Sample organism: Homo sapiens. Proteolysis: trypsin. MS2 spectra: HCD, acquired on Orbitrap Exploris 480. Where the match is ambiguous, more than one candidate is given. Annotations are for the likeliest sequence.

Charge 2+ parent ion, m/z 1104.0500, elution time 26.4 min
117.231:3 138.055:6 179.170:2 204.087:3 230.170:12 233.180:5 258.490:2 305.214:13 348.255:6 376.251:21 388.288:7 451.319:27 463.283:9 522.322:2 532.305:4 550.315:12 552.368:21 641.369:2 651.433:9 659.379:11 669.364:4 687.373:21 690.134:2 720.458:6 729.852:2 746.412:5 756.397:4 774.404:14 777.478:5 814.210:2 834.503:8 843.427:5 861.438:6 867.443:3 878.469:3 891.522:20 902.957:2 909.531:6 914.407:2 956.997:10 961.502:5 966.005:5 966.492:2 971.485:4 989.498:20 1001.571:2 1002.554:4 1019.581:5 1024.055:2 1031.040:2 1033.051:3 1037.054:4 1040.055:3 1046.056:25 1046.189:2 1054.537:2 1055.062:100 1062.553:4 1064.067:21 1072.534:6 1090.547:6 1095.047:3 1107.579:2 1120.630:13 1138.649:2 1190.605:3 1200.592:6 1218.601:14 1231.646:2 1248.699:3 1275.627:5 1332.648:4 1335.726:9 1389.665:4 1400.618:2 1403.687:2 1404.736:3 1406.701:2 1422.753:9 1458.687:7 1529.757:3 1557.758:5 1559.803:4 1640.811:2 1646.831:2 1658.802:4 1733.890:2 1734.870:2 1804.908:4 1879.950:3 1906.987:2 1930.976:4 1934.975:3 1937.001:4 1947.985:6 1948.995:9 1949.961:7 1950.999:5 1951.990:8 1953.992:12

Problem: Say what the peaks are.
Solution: 451.319 is y1, 552.368 is y2, 651.433 is y3, 376.251 is b1, 463.283 is b2, 550.315 is b3, 687.373 is b4, 774.404 is b5, 861.438 is b6, 989.498 is b7, 1090.547 is b8, 1218.601 is b9, 1275.627 is b10, 1332.648 is b11, 1389.665 is b12, 720.458 is y4-H3PO4, 777.478 is y5-H3PO4, 834.503 is y6-H3PO4, 891.522 is y7-H3PO4, 1019.581 is y8-H3PO4, 1120.630 is y9-H3PO4, 1335.726 is y11-H3PO4, 1422.753 is y12-H3PO4, 1559.803 is y13-H3PO4, 1646.831 is y14-H3PO4, 867.443 is y15-H3PO4²⁺, 532.305 is b3-H2O, 669.364 is b4-H2O, 756.397 is b5-H2O, 843.427 is b6-H2O, 971.485 is b7-H2O, 1072.534 is b8-H2O, 1200.592 is b9-H2O, 1458.687 is b13-H3PO4, 729.852 is b13-H3PO4²⁺, 1557.758 is b14-H3PO4, 1658.802 is b15-H3PO4, 348.255 is a1, 522.322 is a3, 659.379 is a4, 746.412 is a5, 961.502 is a7, 1062.553 is a8, 1190.605 is a9, 1055.062 is parent-H3PO4²⁺, 1095.047 is parent-H2O²⁺, 305.214 is whole tag

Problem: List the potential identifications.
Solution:
* (tmtpro)-ASSHSSQTQGGGS(ph)VTK(tmtpro), probability 0.99

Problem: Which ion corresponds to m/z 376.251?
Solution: The signal at m/z 376.251 corresponds to b1, namely the first residue (A), charge 1+.

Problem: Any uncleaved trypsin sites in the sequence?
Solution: There are none.

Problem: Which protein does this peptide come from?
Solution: Prelamin-A/C (LMNA, P02545), residues 402 to 417.

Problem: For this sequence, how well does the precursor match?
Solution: That is an error of -1.0 ppm, since the calculated m/z is 1104.0511.